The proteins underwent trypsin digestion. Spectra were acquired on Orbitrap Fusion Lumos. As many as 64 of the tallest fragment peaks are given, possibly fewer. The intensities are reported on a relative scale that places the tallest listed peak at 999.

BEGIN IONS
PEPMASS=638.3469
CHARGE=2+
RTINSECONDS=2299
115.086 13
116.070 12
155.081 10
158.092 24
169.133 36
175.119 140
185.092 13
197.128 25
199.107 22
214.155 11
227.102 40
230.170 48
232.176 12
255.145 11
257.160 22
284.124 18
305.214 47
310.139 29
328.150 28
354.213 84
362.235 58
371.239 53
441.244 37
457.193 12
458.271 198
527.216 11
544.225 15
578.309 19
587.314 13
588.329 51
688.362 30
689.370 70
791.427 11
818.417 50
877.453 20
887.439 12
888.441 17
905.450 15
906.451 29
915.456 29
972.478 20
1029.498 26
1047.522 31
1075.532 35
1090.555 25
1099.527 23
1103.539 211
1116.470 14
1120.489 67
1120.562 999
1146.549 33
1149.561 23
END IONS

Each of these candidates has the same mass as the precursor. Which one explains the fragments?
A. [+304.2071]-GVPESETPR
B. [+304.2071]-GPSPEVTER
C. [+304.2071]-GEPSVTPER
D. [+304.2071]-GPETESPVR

[+304.2071]-GPETESPVR, listed as D. For the b and y ions, the match counts are 2 for A, 2 for B, 4 for C and 9 for D.

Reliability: high
Peaks accounted for: {"158.092": "y1-NH3", "175.119": "y1", "257.160": "y2-NH3", "305.214": "intact tag", "310.139": "int PET-H2O", "328.150": "int PET", "354.213": "y3-NH3", "362.235": "b1", "371.239": "y3", "441.244": "y4-NH3", "457.193": "int PETE", "458.271": "y4", "544.225": "int PETES", "587.314": "y5", "588.329": "b3", "688.362": "y6", "818.417": "b5", "877.453": "a6", "887.439": "b6-H2O", "905.450": "b6"}